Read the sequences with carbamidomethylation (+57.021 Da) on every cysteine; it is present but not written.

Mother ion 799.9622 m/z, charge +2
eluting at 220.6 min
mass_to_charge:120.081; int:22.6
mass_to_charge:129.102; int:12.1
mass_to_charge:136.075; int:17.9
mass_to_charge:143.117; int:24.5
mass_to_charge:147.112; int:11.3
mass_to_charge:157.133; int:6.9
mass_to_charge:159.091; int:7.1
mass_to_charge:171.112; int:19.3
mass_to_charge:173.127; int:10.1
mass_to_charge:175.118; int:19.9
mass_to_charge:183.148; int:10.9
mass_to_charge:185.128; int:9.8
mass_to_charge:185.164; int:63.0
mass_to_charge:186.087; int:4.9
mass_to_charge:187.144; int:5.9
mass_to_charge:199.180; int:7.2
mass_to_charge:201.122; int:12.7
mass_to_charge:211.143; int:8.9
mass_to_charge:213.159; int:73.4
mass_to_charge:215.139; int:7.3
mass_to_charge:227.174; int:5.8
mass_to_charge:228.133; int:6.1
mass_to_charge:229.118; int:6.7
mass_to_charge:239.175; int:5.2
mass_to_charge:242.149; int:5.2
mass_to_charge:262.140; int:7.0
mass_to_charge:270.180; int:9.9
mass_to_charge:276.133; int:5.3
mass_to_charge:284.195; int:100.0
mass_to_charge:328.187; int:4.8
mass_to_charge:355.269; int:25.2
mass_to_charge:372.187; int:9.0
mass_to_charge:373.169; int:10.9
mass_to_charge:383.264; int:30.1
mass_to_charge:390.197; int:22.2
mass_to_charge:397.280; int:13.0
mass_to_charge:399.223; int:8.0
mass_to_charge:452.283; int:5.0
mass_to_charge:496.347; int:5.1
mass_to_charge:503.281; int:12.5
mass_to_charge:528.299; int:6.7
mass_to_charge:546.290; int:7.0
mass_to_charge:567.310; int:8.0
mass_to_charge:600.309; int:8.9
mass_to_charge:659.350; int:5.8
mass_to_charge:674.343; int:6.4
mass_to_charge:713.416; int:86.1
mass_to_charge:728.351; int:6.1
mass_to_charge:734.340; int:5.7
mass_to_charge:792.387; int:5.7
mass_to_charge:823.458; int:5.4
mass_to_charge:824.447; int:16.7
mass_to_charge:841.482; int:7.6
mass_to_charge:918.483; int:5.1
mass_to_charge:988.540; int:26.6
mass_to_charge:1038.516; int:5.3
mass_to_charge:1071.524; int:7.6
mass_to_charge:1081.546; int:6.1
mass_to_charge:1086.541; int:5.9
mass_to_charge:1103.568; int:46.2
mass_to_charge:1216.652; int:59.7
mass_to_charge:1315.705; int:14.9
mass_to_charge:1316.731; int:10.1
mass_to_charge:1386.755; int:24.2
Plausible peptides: no peptide assigned

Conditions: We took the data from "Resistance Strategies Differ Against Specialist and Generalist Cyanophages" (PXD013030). Experimental condition: organism: Synechococcus; treatment: cyanophage infection. Proteins were proteolysed with trypsin. Fragmentation: HCD; instrument: Q Exactive.